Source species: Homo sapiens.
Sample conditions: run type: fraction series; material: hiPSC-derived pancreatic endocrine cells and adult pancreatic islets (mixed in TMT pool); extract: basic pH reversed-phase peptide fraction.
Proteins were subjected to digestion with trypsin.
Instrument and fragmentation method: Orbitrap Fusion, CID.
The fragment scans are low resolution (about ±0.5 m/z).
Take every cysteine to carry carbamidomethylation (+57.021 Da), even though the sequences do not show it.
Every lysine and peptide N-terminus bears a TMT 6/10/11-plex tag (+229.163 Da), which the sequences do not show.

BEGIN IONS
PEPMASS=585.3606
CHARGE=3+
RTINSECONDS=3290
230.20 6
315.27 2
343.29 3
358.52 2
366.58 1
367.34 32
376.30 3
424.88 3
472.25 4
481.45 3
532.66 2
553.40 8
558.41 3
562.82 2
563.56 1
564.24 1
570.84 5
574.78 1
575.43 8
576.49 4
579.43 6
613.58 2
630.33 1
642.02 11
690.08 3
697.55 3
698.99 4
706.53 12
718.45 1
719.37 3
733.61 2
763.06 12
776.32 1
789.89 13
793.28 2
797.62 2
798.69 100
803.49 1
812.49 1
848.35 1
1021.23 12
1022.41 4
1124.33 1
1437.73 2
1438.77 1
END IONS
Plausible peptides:
1. IEGTYIDKK (very high)
Modified residues: only the fixed ones
Molecular formula: C72[13C]12H139N14[15N]3O22
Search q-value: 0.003
Protein match: Small ribosomal subunit protein uS17 (RPS11, P62280)
Location: 51-59
Organism: Homo sapiens
Peptide ends: one end was not made by the enzyme
Ion assignments: 367.34 is y2++, 706.53 is y8++, 1021.23 is b7, 642.02 is y7++, 579.43 is precursor-H2O+++, 472.25 is b2, 1022.41 is b7 isotope, 690.08 is b8++, 376.30 is y1, 481.45 is y4++, 343.29 is b1, 697.55 is y8-H2O++, 424.88 is y3++, 733.61 is y2, 562.82 is y5++, 630.33 is b4